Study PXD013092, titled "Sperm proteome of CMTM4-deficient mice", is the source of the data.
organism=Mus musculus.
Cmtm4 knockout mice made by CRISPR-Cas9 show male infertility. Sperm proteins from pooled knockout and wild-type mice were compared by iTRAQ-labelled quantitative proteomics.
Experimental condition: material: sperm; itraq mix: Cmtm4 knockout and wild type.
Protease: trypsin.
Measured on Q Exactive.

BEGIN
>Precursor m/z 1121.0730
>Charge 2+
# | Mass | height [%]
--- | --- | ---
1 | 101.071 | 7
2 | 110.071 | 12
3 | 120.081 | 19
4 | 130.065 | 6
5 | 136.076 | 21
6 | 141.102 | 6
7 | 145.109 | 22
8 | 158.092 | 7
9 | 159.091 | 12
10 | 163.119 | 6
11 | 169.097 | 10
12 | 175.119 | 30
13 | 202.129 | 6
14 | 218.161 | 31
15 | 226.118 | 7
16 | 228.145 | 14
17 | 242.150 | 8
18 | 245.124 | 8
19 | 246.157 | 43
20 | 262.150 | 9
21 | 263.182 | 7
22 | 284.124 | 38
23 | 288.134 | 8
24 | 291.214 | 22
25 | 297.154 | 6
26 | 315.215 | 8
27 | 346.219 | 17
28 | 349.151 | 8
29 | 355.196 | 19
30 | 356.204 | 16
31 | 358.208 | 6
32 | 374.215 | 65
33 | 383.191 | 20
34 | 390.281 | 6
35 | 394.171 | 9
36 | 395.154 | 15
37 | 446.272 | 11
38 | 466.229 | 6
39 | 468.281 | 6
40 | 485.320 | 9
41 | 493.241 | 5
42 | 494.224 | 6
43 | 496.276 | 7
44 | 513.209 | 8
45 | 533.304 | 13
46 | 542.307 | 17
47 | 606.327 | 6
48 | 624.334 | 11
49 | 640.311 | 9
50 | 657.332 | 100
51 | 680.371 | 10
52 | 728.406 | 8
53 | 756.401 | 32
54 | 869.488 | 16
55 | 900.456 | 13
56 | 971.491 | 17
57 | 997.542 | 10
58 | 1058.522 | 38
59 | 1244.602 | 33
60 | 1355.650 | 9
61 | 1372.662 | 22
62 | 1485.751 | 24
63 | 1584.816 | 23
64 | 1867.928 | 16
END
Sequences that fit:
1. [+144.1021]-TQPADVLQWSAGYFSALSR (prob. 99%)
Modified residues: an iTRAQ 4-plex tag on the N-terminus
Chemical formula: C99[13C]3H153N26[15N]O30
Calculated monoisotopic mass: 2240.1348 Da
Explained intensity: 81%
Cleavages seen: 15 of 18
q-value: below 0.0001
Protein match: Ropporin-1-like protein (Ropn1l, Q9EQ00)
Organism: Mus musculus
Precursor neutral mass: 2240.131 Da
Order not shown by the fragments: P3-A4, G12-Y13, A16-L17
Labelled peaks:
| m/z | ion |
|---|---|
| 101.07 | imm Q |
| 120.08 | imm F |
| 136.08 | imm Y |
| 141.10 | PA-CO internal |
| 145.11 | tag ion |
| 158.09 | y1-NH3 |
| 159.09 | imm W |
| 169.10 | PA internal |
| 175.12 | y1 |
| 218.16 | a1 |
| 226.12 | QP internal |
| 242.15 | LQ internal |
| 245.12 | y2-NH3 |
| 246.16 | b1 |
| 262.15 | y2 |
| 284.12 | PAD internal |
| 297.15 | QPA internal |
| 346.22 | a2 |
| 356.20 | b2-H2O |
| 358.21 | y3-NH3 |
| 374.22 | b2 |
| 383.19 | PADV internal |
| 446.27 | y4 |
| 496.28 | PADVL internal |
| 533.30 | y5 |
| 542.31 | b4 |
| 624.33 | PADVLQ internal |
| 640.31 | b5-NH3 |
| 657.33 | b5 |
| 680.37 | y6 |
| 728.41 | a6 |
| 756.40 | b6 |
| 869.49 | b7 |
| 900.46 | y8 |
| 971.49 | y9 |
| 997.54 | b8 |
| 1058.52 | y10 |
| 1244.60 | y11 |
| 1372.66 | y12 |
| 1485.75 | y13 |
| 1584.82 | y14 |
| 1867.93 | y17 |